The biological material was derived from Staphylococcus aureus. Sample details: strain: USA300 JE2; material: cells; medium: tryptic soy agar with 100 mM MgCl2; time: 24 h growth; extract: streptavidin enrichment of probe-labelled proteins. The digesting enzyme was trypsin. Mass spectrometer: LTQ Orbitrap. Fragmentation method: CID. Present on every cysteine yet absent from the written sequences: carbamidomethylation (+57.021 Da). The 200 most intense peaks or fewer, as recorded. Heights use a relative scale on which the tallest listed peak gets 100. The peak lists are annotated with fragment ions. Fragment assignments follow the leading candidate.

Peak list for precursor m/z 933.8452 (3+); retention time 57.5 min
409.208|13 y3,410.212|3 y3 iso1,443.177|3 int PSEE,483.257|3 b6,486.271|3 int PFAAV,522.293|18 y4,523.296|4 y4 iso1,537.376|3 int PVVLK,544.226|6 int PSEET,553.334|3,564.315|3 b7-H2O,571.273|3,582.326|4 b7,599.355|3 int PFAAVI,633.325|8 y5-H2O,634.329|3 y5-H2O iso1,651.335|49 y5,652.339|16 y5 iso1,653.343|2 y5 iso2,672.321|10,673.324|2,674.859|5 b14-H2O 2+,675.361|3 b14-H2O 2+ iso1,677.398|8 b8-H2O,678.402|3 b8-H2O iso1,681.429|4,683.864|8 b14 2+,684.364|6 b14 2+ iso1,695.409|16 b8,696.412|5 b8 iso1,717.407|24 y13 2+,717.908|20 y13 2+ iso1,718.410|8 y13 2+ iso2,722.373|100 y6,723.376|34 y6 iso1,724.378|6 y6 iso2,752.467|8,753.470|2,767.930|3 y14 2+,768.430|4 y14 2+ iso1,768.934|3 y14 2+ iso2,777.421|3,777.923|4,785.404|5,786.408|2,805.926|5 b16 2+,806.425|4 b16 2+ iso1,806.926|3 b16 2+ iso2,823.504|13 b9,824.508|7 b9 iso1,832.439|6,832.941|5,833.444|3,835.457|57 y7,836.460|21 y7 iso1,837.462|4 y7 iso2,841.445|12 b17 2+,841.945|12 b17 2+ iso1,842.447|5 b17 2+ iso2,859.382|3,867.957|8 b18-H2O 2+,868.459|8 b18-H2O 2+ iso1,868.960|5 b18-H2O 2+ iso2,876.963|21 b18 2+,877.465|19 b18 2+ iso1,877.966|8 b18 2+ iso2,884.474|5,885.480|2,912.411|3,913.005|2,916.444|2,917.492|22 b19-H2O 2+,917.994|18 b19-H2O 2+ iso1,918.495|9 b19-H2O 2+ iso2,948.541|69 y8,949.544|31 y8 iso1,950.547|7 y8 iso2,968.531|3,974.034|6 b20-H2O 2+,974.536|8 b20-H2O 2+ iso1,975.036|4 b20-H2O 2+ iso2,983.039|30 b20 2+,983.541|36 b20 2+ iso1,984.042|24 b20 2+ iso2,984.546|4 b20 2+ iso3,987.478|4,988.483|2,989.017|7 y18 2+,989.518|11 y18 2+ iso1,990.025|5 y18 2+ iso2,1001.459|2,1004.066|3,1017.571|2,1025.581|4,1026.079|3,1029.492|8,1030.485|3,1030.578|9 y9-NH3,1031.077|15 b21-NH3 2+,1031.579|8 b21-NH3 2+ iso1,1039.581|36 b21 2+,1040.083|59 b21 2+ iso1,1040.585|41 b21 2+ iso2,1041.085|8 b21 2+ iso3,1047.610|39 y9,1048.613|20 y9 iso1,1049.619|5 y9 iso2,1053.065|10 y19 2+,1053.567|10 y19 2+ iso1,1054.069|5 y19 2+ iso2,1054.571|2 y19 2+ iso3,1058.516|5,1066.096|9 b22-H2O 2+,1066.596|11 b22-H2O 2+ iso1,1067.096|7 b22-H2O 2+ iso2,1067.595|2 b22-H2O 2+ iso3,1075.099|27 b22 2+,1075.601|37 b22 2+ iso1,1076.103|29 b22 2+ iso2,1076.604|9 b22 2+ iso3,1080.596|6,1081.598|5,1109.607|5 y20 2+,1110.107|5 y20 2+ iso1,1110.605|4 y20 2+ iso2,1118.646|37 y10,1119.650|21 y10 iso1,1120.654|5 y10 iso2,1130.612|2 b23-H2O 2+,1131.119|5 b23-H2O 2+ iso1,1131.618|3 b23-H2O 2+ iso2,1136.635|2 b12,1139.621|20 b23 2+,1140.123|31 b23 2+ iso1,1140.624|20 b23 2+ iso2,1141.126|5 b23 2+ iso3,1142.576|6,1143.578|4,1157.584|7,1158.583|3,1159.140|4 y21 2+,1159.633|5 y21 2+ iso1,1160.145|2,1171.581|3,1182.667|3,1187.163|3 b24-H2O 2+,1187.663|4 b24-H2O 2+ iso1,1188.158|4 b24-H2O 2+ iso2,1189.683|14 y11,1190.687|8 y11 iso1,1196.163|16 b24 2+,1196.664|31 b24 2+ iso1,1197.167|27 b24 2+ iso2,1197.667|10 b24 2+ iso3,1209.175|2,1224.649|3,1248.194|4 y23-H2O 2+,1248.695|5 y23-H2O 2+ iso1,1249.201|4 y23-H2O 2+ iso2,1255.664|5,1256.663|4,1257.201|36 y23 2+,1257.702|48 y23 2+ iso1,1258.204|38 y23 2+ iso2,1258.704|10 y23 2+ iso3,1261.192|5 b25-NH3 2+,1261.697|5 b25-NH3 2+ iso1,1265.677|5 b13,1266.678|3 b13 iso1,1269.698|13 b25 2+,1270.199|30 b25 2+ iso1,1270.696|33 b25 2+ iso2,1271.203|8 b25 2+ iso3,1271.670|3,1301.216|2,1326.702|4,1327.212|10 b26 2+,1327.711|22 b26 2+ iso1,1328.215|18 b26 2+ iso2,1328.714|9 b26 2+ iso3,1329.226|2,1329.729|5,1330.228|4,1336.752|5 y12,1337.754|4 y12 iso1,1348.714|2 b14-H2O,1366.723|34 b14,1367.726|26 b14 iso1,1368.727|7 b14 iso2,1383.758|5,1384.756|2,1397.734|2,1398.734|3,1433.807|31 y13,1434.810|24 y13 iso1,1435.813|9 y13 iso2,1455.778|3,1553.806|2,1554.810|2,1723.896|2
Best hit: AAGSPVVLKPSEETPFAAVILAEIFDK - 99%
Chemical formula: C130H207N29O39
Calculated mass: 2798.5106 Da
Share of listed intensity explained: 91%
Source protein: Putative aldehyde dehydrogenase (SAV2122, Q99SD6)
Position in protein: 162-188
Organism: Staphylococcus aureus
Precursor neutral mass: 2798.514 Da
Peptide ends: one end was not made by the enzyme
Stretches of unproven order: A1-S4, P5-V6, P10-E12